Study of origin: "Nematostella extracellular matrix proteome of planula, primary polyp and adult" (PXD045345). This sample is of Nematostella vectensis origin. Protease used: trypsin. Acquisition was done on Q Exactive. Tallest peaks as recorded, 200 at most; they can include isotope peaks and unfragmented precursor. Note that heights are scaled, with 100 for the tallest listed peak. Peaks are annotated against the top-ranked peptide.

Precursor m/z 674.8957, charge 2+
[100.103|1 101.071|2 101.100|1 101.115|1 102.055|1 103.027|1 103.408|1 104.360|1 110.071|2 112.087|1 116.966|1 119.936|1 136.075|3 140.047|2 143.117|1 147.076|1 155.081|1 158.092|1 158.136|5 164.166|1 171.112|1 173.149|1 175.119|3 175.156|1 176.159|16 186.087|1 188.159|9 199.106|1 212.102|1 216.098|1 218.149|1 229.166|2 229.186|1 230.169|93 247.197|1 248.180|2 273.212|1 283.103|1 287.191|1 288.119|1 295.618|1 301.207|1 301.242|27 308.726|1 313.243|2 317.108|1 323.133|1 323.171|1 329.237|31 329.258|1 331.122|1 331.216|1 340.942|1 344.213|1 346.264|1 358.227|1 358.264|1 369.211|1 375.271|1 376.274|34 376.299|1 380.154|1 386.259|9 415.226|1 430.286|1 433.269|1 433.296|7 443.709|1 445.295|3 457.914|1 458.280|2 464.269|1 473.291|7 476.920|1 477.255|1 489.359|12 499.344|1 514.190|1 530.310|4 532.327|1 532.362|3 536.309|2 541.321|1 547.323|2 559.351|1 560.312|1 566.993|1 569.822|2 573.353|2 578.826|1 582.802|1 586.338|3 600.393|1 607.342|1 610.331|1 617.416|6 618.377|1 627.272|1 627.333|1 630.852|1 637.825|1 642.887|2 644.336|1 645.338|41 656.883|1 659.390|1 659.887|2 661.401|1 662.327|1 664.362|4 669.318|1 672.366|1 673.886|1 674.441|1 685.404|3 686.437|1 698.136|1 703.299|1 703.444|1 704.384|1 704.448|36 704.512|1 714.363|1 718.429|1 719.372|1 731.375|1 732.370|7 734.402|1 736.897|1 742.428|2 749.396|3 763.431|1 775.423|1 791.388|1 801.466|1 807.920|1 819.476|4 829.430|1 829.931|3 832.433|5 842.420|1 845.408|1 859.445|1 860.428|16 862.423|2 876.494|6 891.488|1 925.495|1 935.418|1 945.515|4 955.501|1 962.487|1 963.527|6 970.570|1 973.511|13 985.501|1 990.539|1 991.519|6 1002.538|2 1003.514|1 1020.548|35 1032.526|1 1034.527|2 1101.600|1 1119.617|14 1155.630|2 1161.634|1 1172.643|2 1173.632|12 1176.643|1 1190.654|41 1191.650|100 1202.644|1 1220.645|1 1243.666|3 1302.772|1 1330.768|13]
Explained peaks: 376.27 is y1 +K[+229.1629]; 489.36 is y2 +L; 617.42 is y3 +Q; 704.45 is y4 +S; 819.48 is y5 +D; 876.49 is y6 +G; 963.53 is y7 +S; 1020.55 is y8 +G; 329.24 is b1 +[+229.1629]-V; 386.26 is b2 +G; 473.29 is b3 +S; 530.31 is b4 +G; 645.34 is b5 +D; 732.37 is b6 +S; 860.43 is b7 +Q; 973.51 is b8 +L; 600.39 is y3-NH3; 686.44 is y4-H2O; 344.21 is y4-NH3^2; 801.47 is y5-H2O; 945.52 is y7-H2O; 1002.54 is y8-H2O; 1003.51 is y8-NH3; 627.33 is b5-H2O; 714.36 is b6-H2O; 842.42 is b7-H2O; 955.50 is b8-H2O; 301.24 is a1; 358.26 is a2; 445.30 is a3; 832.43 is a7; 216.10 is internal SQ; 317.11 is internal GSGD; 331.12 is internal DSQ; 101.07 is Imm-Q; 230.17 is tag ion
Best hit: [+229.1629]-VGSGDSQLK[+229.1629], high, 99%
Modified residues: a TMT 6/10/11-plex tag on the N-terminus and a TMT 6/10/11-plex tag on K9; Calculated monoisotopic mass: 1347.7764 Da; Precursor error: +0.4 ppm; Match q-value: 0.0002; Neutral mass: 1347.777 Da